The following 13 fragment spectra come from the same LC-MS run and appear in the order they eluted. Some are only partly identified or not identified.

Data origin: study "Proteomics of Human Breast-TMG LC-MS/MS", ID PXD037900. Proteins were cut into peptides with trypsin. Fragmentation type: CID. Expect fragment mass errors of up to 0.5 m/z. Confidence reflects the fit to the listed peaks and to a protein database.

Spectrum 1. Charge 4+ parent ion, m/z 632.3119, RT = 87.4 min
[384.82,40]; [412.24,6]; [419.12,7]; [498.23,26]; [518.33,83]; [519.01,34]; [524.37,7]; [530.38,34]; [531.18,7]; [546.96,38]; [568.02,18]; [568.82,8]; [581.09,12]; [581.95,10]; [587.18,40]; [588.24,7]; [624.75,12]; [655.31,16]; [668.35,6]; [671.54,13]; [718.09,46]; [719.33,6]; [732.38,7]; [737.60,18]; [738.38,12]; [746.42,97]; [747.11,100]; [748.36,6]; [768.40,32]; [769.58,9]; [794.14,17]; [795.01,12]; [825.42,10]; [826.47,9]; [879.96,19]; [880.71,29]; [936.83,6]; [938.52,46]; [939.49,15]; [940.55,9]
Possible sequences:
1) GPRGETGPAGRP[+15.9949]GEVGPP[+15.9949]GPP[+15.9949]GPAGEK: likely, 65%
What each peak is:
mz,ion
384.82,y(8)++
412.24,b(9)++
498.23,b(16)+++
518.33,y(11)++
519.01,b(11)++
530.38,b(17)+++
546.96,y(12)++
587.18,b(19)+++
624.75,y(20)+++
655.31,b(7)
668.35,b(14)++
671.54,y(7) or y(22)-H2O+++
718.09,b(15)++
768.40,y(8)
769.58,y(8) isotope
825.42,y(9)
879.96,b(19)++
936.83,y(20)++
938.52,y(10)
939.49,y(10) isotope

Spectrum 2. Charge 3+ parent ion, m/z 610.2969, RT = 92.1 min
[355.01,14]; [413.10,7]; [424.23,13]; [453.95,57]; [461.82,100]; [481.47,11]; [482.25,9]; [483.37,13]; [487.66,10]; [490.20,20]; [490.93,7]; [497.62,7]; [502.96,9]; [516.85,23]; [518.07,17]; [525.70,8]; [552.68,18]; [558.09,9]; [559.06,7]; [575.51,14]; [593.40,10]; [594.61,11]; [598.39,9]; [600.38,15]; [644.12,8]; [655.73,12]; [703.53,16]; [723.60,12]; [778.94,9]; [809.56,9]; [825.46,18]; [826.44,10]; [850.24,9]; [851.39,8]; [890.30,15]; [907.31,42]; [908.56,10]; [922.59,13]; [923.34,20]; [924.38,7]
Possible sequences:
1) VGPP[+15.9949]GPSGNAGPP[+15.9949]GPP[+15.9949]GP[+15.9949]AGK: long shot, 20%
2) VGPP[+15.9949]GPSGNAGPP[+15.9949]GP[+15.9949]P[+15.9949]GPAGK: long shot, 15%
Positional isomers that this scan does not fully resolve.
What each peak is for the first candidate:
mz,ion
413.10,y(9)++
424.23,b(5)
453.95,b(11)++
461.82,y(10)++
490.20,y(11)++
502.96,b(12)++
525.70,y(12)++
703.53,y(16)++
825.46,y(9)
826.44,y(9) isotope
907.31,b(11)
922.59,y(10)

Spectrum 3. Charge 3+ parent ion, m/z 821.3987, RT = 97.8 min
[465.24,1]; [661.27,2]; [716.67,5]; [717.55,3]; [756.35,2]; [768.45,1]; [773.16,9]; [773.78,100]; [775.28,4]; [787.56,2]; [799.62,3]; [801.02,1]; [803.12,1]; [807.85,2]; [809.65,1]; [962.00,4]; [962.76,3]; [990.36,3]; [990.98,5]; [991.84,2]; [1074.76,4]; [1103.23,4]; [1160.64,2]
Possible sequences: no confident match

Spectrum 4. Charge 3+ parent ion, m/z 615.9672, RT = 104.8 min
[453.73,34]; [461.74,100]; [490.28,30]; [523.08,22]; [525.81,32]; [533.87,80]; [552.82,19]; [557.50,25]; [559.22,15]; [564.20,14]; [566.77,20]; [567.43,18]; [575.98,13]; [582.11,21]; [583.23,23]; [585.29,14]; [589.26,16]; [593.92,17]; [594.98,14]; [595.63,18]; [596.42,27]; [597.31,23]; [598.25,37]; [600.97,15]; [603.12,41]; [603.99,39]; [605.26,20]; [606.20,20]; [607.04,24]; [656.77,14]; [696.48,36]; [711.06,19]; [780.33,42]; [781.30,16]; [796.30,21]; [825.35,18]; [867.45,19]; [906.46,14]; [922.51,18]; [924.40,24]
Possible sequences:
1) TGPP[+15.9949]GPSGISGPP[+15.9949]GP[+15.9949]P[+15.9949]GPAGK: long shot, 10%
2) TGPP[+15.9949]GPSGISGPP[+15.9949]GPP[+15.9949]GP[+15.9949]AGK: long shot, 10%
3) TGPP[+15.9949]GPSGISGP[+15.9949]P[+15.9949]GPP[+15.9949]GPAGK: long shot, 10%
Positional isomers that this scan does not fully resolve.
What each peak is for the first candidate:
mz,ion
453.73,b(11)-H2O++
461.74,y(10)++
490.28,y(11)++
523.08,b(6)
533.87,y(12)++
596.42,b(14)++
711.06,y(16)++
780.33,b(9)
781.30,b(9) isotope
825.35,y(9)
867.45,b(10)
922.51,y(10)
924.40,b(11)

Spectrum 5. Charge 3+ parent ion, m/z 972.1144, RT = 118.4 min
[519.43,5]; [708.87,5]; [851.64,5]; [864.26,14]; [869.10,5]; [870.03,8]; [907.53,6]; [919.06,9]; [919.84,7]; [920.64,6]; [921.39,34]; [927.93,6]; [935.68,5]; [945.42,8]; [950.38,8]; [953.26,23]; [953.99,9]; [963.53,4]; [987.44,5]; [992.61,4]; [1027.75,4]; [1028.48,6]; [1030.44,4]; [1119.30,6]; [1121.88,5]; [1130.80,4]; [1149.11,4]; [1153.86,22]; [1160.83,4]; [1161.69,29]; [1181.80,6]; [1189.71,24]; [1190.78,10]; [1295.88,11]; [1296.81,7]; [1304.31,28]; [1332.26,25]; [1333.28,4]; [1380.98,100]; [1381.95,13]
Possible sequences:
1) GPPGPMGP[+15.9949]PGLAGPP[+15.9949]GESGREGAP[+15.9949]GAEGSP[+15.9949]GR: long shot, 15%
2) GPPGPMGPP[+15.9949]GLAGP[+15.9949]PGESGREGAP[+15.9949]GAEGSP[+15.9949]GR: long shot, 15%
Positional isomers that this scan does not fully resolve.
What each peak is for the first candidate:
mz,ion
708.87,y(15)++
935.68,y(20)++
953.26,y(31)+++
987.44,y(11)
1149.11,b(26)++
1189.71,y(26)++
1332.26,y(29)++
1380.98,y(30)++

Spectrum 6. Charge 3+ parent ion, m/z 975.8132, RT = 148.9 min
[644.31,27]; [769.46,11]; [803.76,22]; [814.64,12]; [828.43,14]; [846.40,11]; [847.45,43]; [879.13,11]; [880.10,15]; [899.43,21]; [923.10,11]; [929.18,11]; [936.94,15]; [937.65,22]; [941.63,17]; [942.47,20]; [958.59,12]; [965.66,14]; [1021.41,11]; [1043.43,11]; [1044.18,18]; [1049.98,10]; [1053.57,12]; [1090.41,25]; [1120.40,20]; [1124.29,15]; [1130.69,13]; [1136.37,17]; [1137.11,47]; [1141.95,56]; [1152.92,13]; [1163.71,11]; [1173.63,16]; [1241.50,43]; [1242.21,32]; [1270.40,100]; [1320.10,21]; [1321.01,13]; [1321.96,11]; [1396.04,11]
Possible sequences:
1) TGEVGPLGERGPP[+15.9949]GPP[+15.9949]GPP[+15.9949]GEQGLP[+15.9949]GLEGR: long shot, 25%
What each peak is:
mz,ion
644.31,y(6)
803.76,y(16)++
814.64,y(8)
847.45,y(26)+++
899.43,b(19)++
936.94,y(19)++
942.47,y(9)
965.66,y(20)++
1043.43,y(21)++
1053.57,b(11)
1141.95,b(24)++
1241.50,y(12)
1270.40,y(26)++
1320.10,y(27)++

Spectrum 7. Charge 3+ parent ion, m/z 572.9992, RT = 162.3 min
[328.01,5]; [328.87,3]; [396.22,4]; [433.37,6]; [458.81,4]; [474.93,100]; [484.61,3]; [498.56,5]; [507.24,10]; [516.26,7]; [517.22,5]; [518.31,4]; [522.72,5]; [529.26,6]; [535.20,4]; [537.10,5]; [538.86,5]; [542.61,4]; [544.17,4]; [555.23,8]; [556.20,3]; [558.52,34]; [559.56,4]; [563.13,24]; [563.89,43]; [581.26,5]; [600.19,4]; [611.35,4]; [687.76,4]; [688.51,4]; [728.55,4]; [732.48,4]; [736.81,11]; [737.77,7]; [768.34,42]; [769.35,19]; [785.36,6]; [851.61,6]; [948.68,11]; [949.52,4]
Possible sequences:
1) HASYVPLPPLVQAVPK as its M+1 isotope: near certain, 99%
Modified residues: none
Stretches of unproven order: H1-V5, P6-L7, P9-V14, P15-K16
What each peak is:
mz,ion
433.37,b(8)++
474.93,y(9)++
558.52,b(5)
559.56,b(5) isotope
736.81,b(14)++
768.34,b(7)
769.35,b(7) isotope
851.61,y(8)
948.68,y(9)
949.52,y(9) isotope

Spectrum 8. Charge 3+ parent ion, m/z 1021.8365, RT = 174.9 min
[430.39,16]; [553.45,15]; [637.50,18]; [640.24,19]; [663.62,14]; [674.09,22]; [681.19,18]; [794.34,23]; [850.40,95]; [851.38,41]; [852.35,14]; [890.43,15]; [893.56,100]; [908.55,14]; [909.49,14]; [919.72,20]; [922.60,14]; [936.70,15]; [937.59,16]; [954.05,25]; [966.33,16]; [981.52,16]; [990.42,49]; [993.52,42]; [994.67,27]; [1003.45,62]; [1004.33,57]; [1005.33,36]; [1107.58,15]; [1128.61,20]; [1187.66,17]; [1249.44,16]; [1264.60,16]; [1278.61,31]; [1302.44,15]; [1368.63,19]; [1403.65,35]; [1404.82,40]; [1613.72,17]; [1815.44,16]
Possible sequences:
1) GIP[+15.9949]GPVGEQGLP[+15.9949]GSP[+15.9949]GPDGPPGPM[+15.9949]GPPGLP[+15.9949]GLK: long shot, 25%
2) GIP[+15.9949]GPVGEQGLP[+15.9949]GSP[+15.9949]GPDGPP[+15.9949]GPMGP[+15.9949]PGLPGLK: long shot, 10%
Positional isomers that this scan does not fully resolve.
What each peak is for the first candidate:
mz,ion
430.39,y(4)
674.09,y(14)++
794.34,y(8)
850.40,b(19)-H2O++
890.43,b(10)-H2O
893.56,y(19)++
936.70,y(20)++
981.52,y(10)-NH3
993.52,a(11)
1003.45,b(11)-H2O
1264.60,y(27)++
1278.61,b(14)
1403.65,y(15)

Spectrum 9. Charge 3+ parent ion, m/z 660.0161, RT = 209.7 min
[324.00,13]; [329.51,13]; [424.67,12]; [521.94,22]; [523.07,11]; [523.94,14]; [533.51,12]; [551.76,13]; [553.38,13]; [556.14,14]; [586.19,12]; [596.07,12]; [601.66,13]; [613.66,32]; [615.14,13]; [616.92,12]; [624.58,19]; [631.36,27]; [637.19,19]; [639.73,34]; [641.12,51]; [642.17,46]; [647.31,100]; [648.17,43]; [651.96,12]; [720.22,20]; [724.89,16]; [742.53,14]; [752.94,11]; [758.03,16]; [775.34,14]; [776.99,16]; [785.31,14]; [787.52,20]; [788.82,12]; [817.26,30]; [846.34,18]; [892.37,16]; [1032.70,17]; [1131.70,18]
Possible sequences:
1) VIVINMFQGEAQPFIDR as its M+1 isotope: likely, 80%
What each peak is:
mz,ion
601.66,b(11)++
647.31,y(5)
648.17,y(5) isotope
720.22,y(12)++
775.34,y(6)
776.99,y(13)++
817.26,b(7)
846.34,y(7)
1131.70,b(10)

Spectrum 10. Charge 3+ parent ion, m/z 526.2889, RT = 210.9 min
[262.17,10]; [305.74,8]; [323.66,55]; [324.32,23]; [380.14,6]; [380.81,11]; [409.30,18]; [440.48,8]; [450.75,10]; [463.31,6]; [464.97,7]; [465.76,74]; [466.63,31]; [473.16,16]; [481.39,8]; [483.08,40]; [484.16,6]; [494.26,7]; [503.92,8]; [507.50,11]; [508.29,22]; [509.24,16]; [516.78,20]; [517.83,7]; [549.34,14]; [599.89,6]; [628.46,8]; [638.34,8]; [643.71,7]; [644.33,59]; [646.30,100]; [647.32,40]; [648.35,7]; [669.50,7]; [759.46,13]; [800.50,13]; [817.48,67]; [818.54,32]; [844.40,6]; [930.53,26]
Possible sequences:
1) NFVETLIIPSTWR as its M+1 isotope: very likely, 90%
Modified residues: none
Stretches of unproven order: N1-F2, V3-I7, S10-R13
What each peak is:
mz,ion
262.17,b(2)
323.66,y(5)++
380.14,y(6)++
409.30,b(7)++
465.76,b(8)++
473.16,b(4)-NH3
549.34,y(4)
646.30,y(5)
647.32,y(5) isotope
759.46,y(6)
817.48,b(7)
818.54,b(7) isotope
930.53,b(8)

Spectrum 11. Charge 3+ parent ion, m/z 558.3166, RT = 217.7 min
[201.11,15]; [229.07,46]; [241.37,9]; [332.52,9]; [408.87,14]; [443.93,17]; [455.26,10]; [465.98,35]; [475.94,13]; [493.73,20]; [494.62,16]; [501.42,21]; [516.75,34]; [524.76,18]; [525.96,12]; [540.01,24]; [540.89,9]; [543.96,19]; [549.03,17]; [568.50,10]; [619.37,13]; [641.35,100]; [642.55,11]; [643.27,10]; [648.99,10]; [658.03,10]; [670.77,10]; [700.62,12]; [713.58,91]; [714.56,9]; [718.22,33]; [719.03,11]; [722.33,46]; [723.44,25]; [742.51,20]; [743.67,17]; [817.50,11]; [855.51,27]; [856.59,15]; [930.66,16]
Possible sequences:
1) DIEFNVVLTPLVQGK as its M+1 isotope: near certain, 99%
Modified residues: none
Stretches of unproven order: D1-I2, F4-N5, P10-V12, Q13-K15
What each peak is:
mz,ion
201.11,a(2)
229.07,b(2)
465.98,b(8)++
516.75,b(9)++
619.37,b(5)
641.35,y(6)
658.03,y(12)++
670.77,b(12)++
713.58,y(13)-H2O++
718.22,b(6)
719.03,b(6) isotope
722.33,y(13)++
742.51,y(7)
817.50,b(7)
855.51,y(8)
856.59,y(8) isotope
930.66,b(8)

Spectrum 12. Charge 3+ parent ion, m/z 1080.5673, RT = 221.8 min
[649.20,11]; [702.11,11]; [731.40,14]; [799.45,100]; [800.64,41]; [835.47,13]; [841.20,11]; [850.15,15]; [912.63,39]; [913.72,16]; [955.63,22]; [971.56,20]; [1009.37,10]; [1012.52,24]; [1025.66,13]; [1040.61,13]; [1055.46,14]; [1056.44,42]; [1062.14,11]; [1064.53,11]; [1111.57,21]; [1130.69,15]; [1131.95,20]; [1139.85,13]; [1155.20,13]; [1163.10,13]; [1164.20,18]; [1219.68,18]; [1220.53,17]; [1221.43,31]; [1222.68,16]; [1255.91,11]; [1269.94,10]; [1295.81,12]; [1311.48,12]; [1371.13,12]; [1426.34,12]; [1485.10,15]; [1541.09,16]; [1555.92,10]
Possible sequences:
1) EKDPQEFGVVSIGAIQGGSAENIIPDSVLLR as its M+1 isotope: very likely, 90%
Modified residues: none
Stretches of unproven order: E1-V10, S11-I12, G13-Q16, G17-E21, P25-R31
What each peak is:
mz,ion
799.45,y(7)
800.64,y(7) isotope
841.20,b(16)-H2O++
850.15,b(16)++
912.63,y(8)
913.72,y(8) isotope
955.63,y(19)++
1012.52,b(9)-H2O or y(20)++
1025.66,y(9)
1055.46,y(21)++
1111.57,b(10)-H2O
1139.85,y(10)
1164.20,b(23)++
1541.09,y(15)

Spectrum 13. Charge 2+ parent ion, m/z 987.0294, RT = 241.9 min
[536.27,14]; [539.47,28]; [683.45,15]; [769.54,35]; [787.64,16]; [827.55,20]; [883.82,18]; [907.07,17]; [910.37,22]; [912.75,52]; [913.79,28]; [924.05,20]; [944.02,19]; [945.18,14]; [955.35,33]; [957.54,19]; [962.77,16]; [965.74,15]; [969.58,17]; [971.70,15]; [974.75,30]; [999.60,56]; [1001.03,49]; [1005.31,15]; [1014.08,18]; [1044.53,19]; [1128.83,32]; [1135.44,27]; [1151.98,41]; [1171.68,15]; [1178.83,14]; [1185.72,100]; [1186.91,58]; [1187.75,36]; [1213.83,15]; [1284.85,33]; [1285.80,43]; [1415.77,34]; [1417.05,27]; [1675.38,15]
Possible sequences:
1) SEGLGLMVWSPLAGGLLSGK as its M+1 isotope: very likely, 90%
Modified residues: none
Stretches of unproven order: S1-L6, P11-K20
What each peak is:
mz,ion
539.47,b(6)-H2O
769.54,b(8)-H2O
787.64,b(8)
912.75,y(10)
913.79,y(10) isotope
999.60,y(11)
1185.72,y(12)
1186.91,y(12) isotope
1284.85,y(13)
1415.77,y(14)